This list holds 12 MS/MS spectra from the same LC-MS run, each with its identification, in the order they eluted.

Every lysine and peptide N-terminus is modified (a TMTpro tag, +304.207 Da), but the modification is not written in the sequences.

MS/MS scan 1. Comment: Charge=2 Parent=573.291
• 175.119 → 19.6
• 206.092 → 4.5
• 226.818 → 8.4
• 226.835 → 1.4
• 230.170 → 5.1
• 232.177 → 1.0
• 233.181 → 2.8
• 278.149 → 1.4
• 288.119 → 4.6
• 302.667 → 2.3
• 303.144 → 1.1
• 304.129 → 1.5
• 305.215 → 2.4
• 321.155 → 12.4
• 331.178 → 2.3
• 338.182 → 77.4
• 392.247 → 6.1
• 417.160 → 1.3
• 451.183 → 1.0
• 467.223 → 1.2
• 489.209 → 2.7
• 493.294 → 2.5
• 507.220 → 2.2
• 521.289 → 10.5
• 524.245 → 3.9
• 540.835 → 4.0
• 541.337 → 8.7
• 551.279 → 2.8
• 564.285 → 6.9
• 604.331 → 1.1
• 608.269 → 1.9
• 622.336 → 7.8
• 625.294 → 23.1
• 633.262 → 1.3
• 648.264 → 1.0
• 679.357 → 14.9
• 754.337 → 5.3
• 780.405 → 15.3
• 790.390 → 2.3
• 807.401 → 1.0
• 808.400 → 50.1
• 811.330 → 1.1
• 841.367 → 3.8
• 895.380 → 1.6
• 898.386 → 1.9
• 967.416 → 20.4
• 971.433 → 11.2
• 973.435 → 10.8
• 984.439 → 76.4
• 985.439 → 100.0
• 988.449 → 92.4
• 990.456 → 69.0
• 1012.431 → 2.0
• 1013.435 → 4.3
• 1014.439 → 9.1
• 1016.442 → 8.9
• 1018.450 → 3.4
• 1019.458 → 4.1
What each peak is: 175.12 -> y1 +R, 338.18 -> y2 +Y, 467.22 -> y3 +E, 524.25 -> y4 +G, 625.29 -> y5 +T, 754.34 -> y6 +E, 392.25 -> b1 +S, 521.29 -> b2 +E, 622.34 -> b3 +T, 679.36 -> b4 +G, 808.40 -> b5 +E, 321.16 -> y2-NH3, 507.22 -> y4-NH3, 608.27 -> y5-NH3, 604.33 -> b3-H2O, 790.39 -> b5-H2O, 493.29 -> a2, 780.41 -> a5, 564.29 -> precursor-H2O^2, 288.12 -> int ETG, 417.16 -> int ETGE, 451.18 -> int TGEY, 305.22 -> intact tag
What it could be:
1. SETGEYR (confidence 99%)
Theoretical neutral mass: 1144.5685 Da | Explained intensity: 37% | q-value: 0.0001 | Taxon: Bdellovibrio bacteriovorus | Order taken from the database: none

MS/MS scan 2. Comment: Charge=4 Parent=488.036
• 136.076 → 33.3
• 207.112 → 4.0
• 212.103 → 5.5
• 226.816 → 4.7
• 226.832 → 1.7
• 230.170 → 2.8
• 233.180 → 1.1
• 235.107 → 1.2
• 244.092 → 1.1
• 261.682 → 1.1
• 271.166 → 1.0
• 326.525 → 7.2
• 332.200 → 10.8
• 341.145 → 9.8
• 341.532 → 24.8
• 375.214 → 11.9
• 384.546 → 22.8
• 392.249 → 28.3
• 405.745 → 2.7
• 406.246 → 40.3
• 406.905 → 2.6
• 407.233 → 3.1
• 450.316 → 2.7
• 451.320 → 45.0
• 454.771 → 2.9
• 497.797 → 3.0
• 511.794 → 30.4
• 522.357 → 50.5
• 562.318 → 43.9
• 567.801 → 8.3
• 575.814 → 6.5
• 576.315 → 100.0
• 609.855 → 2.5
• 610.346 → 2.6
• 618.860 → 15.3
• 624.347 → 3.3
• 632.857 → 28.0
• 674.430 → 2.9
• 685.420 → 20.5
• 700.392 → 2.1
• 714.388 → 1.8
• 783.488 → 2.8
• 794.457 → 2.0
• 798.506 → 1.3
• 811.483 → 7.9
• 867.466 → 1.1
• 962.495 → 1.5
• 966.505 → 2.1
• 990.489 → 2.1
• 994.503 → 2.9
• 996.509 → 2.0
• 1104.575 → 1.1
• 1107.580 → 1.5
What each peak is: 451.32 -> y1 +K, 522.36 -> y2 +A, 261.68 -> y2^2, 685.42 -> y3 +Y, 798.51 -> y4 +L, 674.43 -> b3 +RVN, 811.48 -> b4 +H, 406.25 -> b4^2, 271.17 -> b4^3, 454.77 -> b5^2 +P, 511.79 -> b6^2 +N, 341.53 -> b6^3, 576.32 -> b7^2 +E, 384.55 -> b7^3, 632.86 -> b8^2 +L, 714.39 -> b9^2 +Y, 794.46 -> b4-NH3, 567.80 -> b7-NH3^2, 624.35 -> b8-NH3^2, 783.49 -> a4, 207.11 -> int YA-CO, 212.10 -> int PN, 235.11 -> int YA, 244.09 -> int NE, 341.15 -> int PNE, 136.08 -> imm(Y)
What it could be:
1. RVNHPNELYAK (confidence 99%)
Theoretical neutral mass: 1948.1140 Da | Explained intensity: 73% | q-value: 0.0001 | Taxon: Bdellovibrio bacteriovorus | Order taken from the database: R1-N3

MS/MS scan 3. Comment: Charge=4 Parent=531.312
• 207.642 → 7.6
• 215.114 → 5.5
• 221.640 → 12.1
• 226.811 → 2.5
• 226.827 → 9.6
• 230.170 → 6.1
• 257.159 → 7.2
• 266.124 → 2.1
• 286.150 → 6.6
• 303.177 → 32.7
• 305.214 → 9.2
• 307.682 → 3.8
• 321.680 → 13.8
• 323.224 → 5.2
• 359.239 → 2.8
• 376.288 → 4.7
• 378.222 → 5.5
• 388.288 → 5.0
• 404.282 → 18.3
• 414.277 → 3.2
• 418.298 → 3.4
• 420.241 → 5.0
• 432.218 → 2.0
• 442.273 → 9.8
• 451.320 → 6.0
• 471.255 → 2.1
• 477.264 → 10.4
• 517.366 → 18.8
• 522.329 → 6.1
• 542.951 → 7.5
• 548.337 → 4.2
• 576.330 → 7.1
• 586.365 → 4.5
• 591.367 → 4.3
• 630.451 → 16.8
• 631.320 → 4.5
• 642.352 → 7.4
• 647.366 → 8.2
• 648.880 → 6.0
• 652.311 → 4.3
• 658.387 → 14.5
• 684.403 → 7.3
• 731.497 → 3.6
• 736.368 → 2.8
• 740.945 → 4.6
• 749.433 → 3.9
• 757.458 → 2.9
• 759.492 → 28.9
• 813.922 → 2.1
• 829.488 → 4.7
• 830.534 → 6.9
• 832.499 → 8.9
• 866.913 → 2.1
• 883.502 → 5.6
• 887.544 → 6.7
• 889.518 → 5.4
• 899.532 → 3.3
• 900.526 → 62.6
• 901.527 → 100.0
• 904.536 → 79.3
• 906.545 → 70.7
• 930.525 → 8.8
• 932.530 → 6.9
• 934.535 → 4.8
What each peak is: 586.37 -> y5, 749.43 -> y6 +Y, 591.37 -> y7^2 +K, 648.88 -> y8^2 +D, 684.40 -> y9^2 +A, 740.95 -> y10^2 +L, 442.27 -> b1 +H, 221.64 -> b1^2, 257.16 -> b2^2 +A, 642.35 -> b3 +E, 321.68 -> b3^2, 378.22 -> b4^2 +L, 471.26 -> b6^2 +AD, 414.28 -> a1, 305.21 -> intact tag
What it could be:
1. HAELADKYALQVR (confidence 85%)
2. HAELADKYALVQR (confidence 5%)
The peaks leave doubt about the order of one residue pair.
Theoretical neutral mass: 2121.2192 Da | Explained intensity: 13% | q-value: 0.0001 | Taxon: Bdellovibrio bacteriovorus | Order taken from the database: A9-R13
Another precursor seems to contribute: VLIEAGR (2+), giving 303.18 -> y3, 432.22 -> y4, 517.37 -> b2, 630.45 -> b3, 658.39 -> y6, 759.49 -> b4, 830.53 -> b5

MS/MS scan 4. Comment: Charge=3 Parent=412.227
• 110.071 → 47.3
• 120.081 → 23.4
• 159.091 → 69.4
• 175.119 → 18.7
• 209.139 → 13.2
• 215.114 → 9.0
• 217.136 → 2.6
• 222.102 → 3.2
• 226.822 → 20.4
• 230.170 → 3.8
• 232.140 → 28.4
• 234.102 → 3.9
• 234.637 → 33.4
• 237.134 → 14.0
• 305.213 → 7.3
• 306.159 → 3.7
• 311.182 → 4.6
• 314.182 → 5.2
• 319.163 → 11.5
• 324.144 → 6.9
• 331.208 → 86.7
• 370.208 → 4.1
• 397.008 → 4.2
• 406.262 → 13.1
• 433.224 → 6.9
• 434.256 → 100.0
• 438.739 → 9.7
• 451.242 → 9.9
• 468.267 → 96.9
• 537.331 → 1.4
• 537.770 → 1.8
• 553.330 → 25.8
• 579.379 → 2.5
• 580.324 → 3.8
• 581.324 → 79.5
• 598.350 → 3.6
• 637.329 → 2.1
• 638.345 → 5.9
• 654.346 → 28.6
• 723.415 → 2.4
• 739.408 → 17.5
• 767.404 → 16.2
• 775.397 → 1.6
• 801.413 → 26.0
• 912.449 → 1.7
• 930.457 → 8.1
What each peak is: 175.12 -> y1 +R, 232.14 -> y2 +G, 331.21 -> y3 +V, 468.27 -> y4 +H, 234.64 -> y4^2, 654.35 -> y5 +W, 801.41 -> y6 +F, 434.26 -> b1 +E, 581.32 -> b2 +F, 767.40 -> b3 +W, 215.11 -> y2-NH3, 314.18 -> y3-NH3, 451.24 -> y4-NH3, 319.16 -> y5-NH3^2, 406.26 -> a1, 553.33 -> a2, 739.41 -> a3, 209.14 -> int HV-CO, 237.13 -> int HV, 324.14 -> int WH, 110.07 -> imm(H), 120.08 -> imm(F), 159.09 -> imm(W), 305.21 -> intact tag
What it could be:
1. EFWHVGR (confidence 99%)
Theoretical neutral mass: 1233.6579 Da | Explained intensity: 89% | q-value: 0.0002 | Taxon: Bdellovibrio bacteriovorus | Order taken from the database: none

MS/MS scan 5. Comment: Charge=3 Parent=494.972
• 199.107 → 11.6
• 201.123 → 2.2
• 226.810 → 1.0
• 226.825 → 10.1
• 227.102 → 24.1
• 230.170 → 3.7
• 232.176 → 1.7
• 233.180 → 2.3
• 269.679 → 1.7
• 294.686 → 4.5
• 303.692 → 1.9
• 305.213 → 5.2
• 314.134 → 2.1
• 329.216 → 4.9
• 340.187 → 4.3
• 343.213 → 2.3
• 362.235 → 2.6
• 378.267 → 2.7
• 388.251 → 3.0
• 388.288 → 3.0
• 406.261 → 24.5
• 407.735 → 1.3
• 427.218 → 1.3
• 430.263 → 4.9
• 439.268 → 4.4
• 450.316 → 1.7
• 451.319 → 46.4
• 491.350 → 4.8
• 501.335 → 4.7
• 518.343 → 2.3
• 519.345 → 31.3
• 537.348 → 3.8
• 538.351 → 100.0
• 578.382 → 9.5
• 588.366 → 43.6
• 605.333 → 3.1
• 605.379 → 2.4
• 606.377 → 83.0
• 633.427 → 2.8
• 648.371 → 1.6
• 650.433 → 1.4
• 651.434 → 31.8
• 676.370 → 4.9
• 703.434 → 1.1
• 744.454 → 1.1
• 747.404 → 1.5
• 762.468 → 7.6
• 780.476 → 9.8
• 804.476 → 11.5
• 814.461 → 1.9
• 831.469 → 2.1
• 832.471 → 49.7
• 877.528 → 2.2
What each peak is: 451.32 -> y1 +K, 538.35 -> y2 +S, 269.68 -> y2^2, 651.43 -> y3 +L, 780.48 -> y4 +E, 877.53 -> y5 +P, 439.27 -> y5^2, 406.26 -> b1 +T, 519.35 -> b2 +L, 606.38 -> b3 +S, 703.43 -> b4 +P, 832.47 -> b5 +E, 633.43 -> y3-H2O, 762.47 -> y4-H2O, 430.26 -> y5-H2O^2, 501.34 -> b2-H2O, 588.37 -> b3-H2O, 814.46 -> b5-H2O, 378.27 -> a1, 491.35 -> a2, 578.38 -> a3, 804.48 -> a5, 199.11 -> int PE-CO, 201.12 -> int LS, 227.10 -> int PE, 314.13 -> int SPE, 340.19 -> int PEL, 427.22 -> int LSPE, 305.21 -> intact tag
What it could be:
1. TLSPELSK (confidence 99%)
Theoretical neutral mass: 1481.8950 Da | Explained intensity: 89% | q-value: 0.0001 | Taxon: Bdellovibrio bacteriovorus | Order taken from the database: none

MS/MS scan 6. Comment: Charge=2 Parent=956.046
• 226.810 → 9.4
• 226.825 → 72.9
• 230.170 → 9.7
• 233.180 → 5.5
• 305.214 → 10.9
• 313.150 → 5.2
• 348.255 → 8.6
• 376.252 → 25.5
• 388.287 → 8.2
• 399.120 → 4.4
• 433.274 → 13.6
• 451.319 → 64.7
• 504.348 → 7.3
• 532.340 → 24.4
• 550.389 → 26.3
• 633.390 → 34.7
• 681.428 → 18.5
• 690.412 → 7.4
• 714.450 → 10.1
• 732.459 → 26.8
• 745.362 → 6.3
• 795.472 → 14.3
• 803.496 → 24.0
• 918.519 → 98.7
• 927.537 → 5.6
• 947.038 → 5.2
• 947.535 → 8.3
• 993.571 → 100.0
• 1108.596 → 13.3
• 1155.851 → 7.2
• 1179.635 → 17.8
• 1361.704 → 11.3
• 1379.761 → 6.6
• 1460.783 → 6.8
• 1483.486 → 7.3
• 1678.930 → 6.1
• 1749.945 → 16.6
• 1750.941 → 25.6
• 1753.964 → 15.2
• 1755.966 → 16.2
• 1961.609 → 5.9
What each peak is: 451.32 -> y1 +K, 550.39 -> y2 +V, 681.43 -> y3 +M, 795.47 -> y4 +N, 993.57 -> y6 +PT, 1108.60 -> y7 +D, 1179.64 -> y8 +A, 1379.76 -> y10 +TV, 376.25 -> b1 +A, 433.27 -> b2 +G, 532.34 -> b3 +V, 633.39 -> b4 +T, 732.46 -> b5 +V, 803.50 -> b6 +A, 918.52 -> b7 +D, 1361.70 -> b11, 1460.78 -> b12 +V, 714.45 -> b5-H2O, 348.26 -> a1, 504.35 -> a3, 947.04 -> precursor-H2O^2, 947.54 -> precursor-NH3^2, 313.15 -> int PTN, 305.21 -> intact tag
What it could be:
1. AGVTVADPTNMVK (confidence 99%)
Theoretical neutral mass: 1910.0792 Da | Explained intensity: 72% | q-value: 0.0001 | Taxon: Bdellovibrio bacteriovorus | Order taken from the database: P8-T9

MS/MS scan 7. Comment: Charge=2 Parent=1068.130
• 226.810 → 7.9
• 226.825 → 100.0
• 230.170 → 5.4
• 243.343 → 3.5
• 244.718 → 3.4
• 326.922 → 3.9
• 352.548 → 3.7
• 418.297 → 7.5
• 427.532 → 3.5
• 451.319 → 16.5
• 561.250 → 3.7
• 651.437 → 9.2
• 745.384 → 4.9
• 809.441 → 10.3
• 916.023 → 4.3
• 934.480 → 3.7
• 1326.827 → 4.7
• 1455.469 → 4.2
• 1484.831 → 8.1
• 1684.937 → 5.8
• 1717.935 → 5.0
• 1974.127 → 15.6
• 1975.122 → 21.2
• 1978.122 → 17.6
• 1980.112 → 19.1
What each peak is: 451.32 -> y1 +K, 651.44 -> y3 +SI, 1326.83 -> y6 +QKD, 1717.94 -> y9 +FED, 418.30 -> b1 +L, 809.44 -> b4 +FED, 1484.83 -> b7 +QKD, 1684.94 -> b9 +SI
What it could be:
1. LFEDQKDSIK (confidence 90%)
Theoretical neutral mass: 2134.2456 Da | Explained intensity: 23% | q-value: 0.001 | Taxon: Bdellovibrio bacteriovorus | Order taken from the database: F2-D4, Q5-D7, S8-I9

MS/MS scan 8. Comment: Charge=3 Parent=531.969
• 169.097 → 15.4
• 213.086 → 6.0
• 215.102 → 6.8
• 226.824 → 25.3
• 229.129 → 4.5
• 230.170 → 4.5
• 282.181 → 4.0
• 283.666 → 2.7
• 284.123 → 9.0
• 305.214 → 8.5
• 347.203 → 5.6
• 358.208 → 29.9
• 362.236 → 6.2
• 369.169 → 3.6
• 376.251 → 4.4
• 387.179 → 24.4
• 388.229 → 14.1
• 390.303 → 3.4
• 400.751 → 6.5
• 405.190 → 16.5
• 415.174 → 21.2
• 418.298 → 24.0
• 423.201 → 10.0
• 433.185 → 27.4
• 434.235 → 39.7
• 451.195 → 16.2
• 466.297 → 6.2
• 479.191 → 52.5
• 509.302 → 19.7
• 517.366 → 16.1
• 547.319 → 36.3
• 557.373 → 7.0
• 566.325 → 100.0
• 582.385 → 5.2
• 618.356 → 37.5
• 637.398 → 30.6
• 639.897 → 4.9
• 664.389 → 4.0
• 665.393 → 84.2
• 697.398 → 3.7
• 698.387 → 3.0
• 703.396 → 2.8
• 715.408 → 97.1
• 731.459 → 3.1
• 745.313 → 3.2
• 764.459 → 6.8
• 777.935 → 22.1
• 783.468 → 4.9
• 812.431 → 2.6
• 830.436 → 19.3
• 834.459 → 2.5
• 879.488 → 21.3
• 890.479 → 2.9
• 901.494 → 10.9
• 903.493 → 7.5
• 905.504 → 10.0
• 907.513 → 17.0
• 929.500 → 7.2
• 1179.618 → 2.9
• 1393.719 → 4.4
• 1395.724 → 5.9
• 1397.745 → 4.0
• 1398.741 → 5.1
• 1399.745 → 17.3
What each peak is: 347.20 -> y3 +TAR, 434.24 -> y4 +S, 547.32 -> y5 +I, 618.36 -> y6 +A, 715.41 -> y7 +P, 358.21 -> y7^2, 830.44 -> y8 +D, 929.50 -> y9 +V, 362.24 -> b1 +G, 509.30 -> b2 +F, 566.33 -> b3 +G, 665.39 -> b4 +V, 764.46 -> b5 +V, 879.49 -> b6 +D, 229.13 -> y2-NH3, 697.40 -> y7-H2O, 698.39 -> y7-NH3, 812.43 -> y8-H2O, 637.40 -> a4, 169.10 -> int PA, 213.09 -> int DP, 215.10 -> int VD, 282.18 -> int PAI, 284.12 -> int DPA, 305.21 -> intact tag
What it could be:
1. GFGVVDPAISTAR (confidence 99%)
Theoretical neutral mass: 1592.8847 Da | Explained intensity: 59% | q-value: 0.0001 | Taxon: Bdellovibrio bacteriovorus | Order taken from the database: T11-R13

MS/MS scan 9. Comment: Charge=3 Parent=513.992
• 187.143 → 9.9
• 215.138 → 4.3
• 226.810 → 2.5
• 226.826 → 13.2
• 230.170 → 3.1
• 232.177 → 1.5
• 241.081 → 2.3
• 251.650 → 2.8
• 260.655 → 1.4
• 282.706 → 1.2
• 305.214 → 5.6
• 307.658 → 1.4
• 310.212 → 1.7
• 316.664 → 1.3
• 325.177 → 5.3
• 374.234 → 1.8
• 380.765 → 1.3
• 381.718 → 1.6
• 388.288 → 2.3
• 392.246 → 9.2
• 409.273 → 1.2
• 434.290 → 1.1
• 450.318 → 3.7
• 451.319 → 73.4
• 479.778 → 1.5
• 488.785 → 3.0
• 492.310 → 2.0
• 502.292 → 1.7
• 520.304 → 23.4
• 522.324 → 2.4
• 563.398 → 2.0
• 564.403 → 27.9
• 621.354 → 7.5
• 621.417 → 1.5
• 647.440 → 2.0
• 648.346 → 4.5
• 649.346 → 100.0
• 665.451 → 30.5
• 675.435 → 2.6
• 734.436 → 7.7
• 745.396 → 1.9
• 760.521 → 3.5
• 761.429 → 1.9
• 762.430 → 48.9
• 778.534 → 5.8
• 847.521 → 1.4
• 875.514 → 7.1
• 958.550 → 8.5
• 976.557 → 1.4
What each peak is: 451.32 -> y1 +K, 564.40 -> y2 +I, 282.71 -> y2^2, 665.45 -> y3 +T, 778.53 -> y4 +L, 392.25 -> b1 +S, 520.30 -> b2 +Q, 649.35 -> b3 +E, 762.43 -> b4 +L, 875.51 -> b5 +L, 976.56 -> b6 +T, 434.29 -> y1-NH3, 647.44 -> y3-H2O, 760.52 -> y4-H2O, 380.77 -> y4-H2O^2, 502.29 -> b2-H2O, 745.40 -> b4-NH3, 958.55 -> b6-H2O, 492.31 -> a2, 621.35 -> a3, 734.44 -> a4, 847.52 -> a5, 187.14 -> int LT-CO, 215.14 -> int LT, 305.21 -> intact tag
What it could be:
1. SQELLTIK (confidence 99%)
Theoretical neutral mass: 1538.9529 Da | Explained intensity: 85% | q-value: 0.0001 | Taxon: Bdellovibrio bacteriovorus | Order taken from the database: none

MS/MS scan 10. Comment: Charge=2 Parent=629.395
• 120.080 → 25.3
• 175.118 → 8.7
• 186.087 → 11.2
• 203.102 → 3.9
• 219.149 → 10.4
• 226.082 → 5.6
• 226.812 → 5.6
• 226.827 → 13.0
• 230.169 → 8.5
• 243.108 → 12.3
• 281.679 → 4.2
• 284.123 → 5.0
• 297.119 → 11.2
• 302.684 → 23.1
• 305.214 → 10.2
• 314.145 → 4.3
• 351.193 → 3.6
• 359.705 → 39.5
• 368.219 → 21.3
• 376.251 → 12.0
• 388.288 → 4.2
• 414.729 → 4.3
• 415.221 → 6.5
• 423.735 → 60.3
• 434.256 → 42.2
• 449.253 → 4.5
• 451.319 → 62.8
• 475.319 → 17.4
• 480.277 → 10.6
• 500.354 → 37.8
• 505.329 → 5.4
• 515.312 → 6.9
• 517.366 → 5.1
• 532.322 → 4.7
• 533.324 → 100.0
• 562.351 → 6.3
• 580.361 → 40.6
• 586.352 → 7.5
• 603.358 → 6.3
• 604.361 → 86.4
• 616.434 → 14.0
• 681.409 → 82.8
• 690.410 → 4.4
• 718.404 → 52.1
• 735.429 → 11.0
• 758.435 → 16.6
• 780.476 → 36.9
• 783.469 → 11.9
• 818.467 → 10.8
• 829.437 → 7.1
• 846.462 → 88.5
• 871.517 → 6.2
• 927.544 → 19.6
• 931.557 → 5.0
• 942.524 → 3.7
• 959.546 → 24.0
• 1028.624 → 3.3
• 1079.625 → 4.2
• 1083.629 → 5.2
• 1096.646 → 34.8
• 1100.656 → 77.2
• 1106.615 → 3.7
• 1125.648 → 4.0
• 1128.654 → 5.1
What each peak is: 175.12 -> y1 +R, 500.35 -> y4 +LLV, 783.47 -> y7 +PAD, 376.25 -> b1 +A, 475.32 -> b2 +V, 758.44 -> b5 +PAD, 871.52 -> b6 +L, 305.21 -> intact tag
What it could be:
1. AVPADLLVR (confidence 90%)
Theoretical neutral mass: 1256.7777 Da | Explained intensity: 9% | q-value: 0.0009 | Taxon: Bdellovibrio bacteriovorus | Order taken from the database: P3-D5, L7-V8
Another precursor seems to contribute: EVANQLFVTEK (3+), giving 451.32 -> y1, 533.32 -> b2, 580.36 -> y2, 604.36 -> b3, 681.41 -> y3, 718.40 -> b4, 780.48 -> y4, 846.46 -> b5, 927.54 -> y5, 959.55 -> b6, 1106.62 -> b7

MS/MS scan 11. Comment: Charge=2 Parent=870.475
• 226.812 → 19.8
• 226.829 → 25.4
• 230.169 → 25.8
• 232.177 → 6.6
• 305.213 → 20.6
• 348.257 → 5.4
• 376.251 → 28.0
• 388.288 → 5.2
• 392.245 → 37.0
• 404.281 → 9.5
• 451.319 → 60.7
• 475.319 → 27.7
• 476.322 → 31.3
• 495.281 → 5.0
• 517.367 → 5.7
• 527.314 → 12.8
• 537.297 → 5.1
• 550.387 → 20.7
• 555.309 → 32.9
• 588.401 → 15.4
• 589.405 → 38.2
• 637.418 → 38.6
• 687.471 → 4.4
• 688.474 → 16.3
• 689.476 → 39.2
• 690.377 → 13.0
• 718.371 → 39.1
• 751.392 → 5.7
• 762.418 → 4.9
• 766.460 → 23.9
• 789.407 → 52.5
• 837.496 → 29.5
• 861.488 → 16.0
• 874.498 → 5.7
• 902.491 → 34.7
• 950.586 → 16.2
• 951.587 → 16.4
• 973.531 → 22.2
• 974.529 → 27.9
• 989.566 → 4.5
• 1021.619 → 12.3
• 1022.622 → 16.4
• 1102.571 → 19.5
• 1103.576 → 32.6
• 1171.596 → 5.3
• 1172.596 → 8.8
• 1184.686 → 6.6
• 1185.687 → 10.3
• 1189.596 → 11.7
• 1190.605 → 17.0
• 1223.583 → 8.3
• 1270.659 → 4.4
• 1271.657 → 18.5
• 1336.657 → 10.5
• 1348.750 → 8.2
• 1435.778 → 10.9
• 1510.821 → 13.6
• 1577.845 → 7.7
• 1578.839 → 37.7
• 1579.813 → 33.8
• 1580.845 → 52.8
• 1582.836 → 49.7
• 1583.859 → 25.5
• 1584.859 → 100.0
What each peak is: 751.39 -> y6, 1223.58 -> y10, 1336.66 -> y11 +L, 404.28 -> b1 +V, 517.37 -> b2 +L, 989.57 -> b6, 305.21 -> intact tag
What it could be:
1. VLSQQEFMQVAR (confidence 90%)
Theoretical neutral mass: 1738.9361 Da | Explained intensity: 5% | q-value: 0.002 | Taxon: Bdellovibrio bacteriovorus | Order taken from the database: S3-E6, F7-R12
Another precursor seems to contribute: SYYALAESVK (2+), giving 451.32 -> y1, 550.39 -> y2, 555.31 -> b2, 637.42 -> y3, 718.37 -> b3, 766.46 -> y4, 789.41 -> b4, 837.50 -> y5, 902.49 -> b5, 950.59 -> y6, 973.53 -> b6, 1021.62 -> y7, 1102.57 -> b7, 1184.69 -> y8

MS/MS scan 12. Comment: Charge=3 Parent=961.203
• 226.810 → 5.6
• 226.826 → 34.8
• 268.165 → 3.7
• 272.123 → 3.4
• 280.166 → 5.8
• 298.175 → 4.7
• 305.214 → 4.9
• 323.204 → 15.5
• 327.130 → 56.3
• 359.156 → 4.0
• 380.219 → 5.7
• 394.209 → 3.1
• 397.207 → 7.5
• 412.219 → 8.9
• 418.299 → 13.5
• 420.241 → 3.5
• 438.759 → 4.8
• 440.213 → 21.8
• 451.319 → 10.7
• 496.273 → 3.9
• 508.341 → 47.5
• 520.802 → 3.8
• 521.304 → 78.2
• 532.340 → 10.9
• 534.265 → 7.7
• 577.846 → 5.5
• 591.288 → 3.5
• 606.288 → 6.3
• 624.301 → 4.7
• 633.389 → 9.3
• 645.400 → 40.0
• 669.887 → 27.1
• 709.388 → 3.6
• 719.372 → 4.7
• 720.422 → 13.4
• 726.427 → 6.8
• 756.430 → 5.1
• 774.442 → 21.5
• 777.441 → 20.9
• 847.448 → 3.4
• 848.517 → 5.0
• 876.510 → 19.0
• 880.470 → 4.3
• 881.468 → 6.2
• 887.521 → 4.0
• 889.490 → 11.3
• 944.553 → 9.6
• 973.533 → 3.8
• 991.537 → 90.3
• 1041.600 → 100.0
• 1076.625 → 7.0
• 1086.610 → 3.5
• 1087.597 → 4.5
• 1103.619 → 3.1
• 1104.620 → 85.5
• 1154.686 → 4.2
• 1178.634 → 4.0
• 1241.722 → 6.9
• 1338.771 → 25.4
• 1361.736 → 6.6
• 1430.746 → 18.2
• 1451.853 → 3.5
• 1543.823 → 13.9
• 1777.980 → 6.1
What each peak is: 451.32 -> y1 +K, 508.34 -> y2 +G, 645.40 -> y3 +H, 323.20 -> y3^2, 774.44 -> y4 +E, 887.52 -> y5 +I, 944.55 -> y6 +G, 1041.60 -> y7 +P, 521.30 -> y7^2, 1154.69 -> y8 +L, 577.85 -> y8^2, 1241.72 -> y9 +S, 1338.77 -> y10 +P, 669.89 -> y10^2, 1451.85 -> y11 +L, 726.43 -> y11^2, 1777.98 -> y15, 889.49 -> y15^2, 418.30 -> b1 +L, 532.34 -> b2 +N, 633.39 -> b3 +T, 720.42 -> b4 +S, 777.44 -> b5 +G, 876.51 -> b6 +V, 991.54 -> b7 +D, 1104.62 -> b8 +L, 1430.75 -> b12, 1543.82 -> b13 +L, 756.43 -> y4-H2O, 973.53 -> b7-H2O, 1086.61 -> b8-H2O, 1087.60 -> b8-NH3, 1178.63 -> b21-H2O^2, 848.52 -> a6, 1076.63 -> a8, 268.17 -> int LPG, 272.12 -> int GVD, 280.17 -> int LPS-H2O, 298.18 -> int LPS, 327.13 -> int PGGD, 359.16 -> int SGVD, 397.21 -> int PGIE, 440.21 -> int PGGDL, 534.27 -> int PGIEH, 591.29 -> int PGIEHG, 305.21 -> intact tag
What it could be:
1. LNTSGVDLPGGDLPSLPGIEHGK (confidence 99%)
Theoretical neutral mass: 2880.5842 Da | Explained intensity: 88% | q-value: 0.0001 | Taxon: Bdellovibrio bacteriovorus | Order taken from the database: P9-D12

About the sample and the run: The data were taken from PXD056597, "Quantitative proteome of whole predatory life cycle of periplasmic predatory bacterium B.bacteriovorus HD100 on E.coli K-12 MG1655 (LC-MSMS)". The specimen is from Bdellovibrio bacteriovorus HD100. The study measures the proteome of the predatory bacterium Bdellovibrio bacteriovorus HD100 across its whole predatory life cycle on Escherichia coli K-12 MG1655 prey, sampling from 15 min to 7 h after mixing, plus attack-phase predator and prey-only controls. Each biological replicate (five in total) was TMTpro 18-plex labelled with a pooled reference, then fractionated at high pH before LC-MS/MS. Recorded for this sample: strain: HD100 and K-12 MG1655; material: cell pellet; genotype: wild type; medium: Ca/HEPES buffer. Proteolysis was carried out with trypsin. Instrument | Orbitrap Fusion Lumos.